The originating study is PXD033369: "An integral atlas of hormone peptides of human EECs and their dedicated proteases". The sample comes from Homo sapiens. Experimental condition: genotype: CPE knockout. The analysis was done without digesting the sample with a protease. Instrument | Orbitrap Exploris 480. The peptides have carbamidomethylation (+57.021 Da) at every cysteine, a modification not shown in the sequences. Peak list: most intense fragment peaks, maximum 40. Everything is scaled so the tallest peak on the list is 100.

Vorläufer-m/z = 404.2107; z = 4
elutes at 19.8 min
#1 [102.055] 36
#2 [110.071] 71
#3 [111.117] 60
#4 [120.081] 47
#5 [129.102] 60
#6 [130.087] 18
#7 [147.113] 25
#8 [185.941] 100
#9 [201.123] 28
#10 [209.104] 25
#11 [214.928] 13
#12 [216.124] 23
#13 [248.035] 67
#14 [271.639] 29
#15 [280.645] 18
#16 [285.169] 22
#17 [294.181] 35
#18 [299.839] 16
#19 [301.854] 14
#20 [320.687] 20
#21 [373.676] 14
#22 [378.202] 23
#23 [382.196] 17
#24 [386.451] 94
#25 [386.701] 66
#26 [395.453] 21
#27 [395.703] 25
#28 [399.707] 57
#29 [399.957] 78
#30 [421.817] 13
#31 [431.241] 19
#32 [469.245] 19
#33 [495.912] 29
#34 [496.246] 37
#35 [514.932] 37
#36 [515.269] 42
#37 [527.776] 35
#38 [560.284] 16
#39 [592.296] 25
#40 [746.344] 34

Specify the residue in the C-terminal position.
Lysine (K).

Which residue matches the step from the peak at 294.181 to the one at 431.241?
Taking the difference yields 137.060, in agreement with histidine (H), residue mass 137.059.

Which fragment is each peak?
147.11 = y1 +K | 294.18 = y2 +F | 431.24 = y3 +H | 216.12 = y3²⁺ | 560.28 = y4 +E | 280.65 = y4²⁺ | 746.34 = y6 +GE | 373.68 = y6²⁺ | 469.25 = y11³⁺ | 514.93 = y12³⁺ +H | 386.45 = y12⁴⁺ | 209.10 = b2 +AH | 320.69 = b5²⁺ +RFK | 378.20 = b6²⁺ +D | 527.78 = b9²⁺ +LGE | 592.30 = b10²⁺ +E | 129.10 = y1-H2O | 130.09 = y1-NH3 | 271.64 = y4-H2O²⁺ | 399.71 = p-H2O⁴⁺ | 399.96 = p-NH3⁴⁺ | 102.06 = Imm-E | 110.07 = Imm-H | 120.08 = Imm-F | 386.70 = y12⁴⁺ 13C | 515.27 = y12³⁺ 13C

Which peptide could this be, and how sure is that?
AHRFKDLGEEHFK
Match confidence: 0.99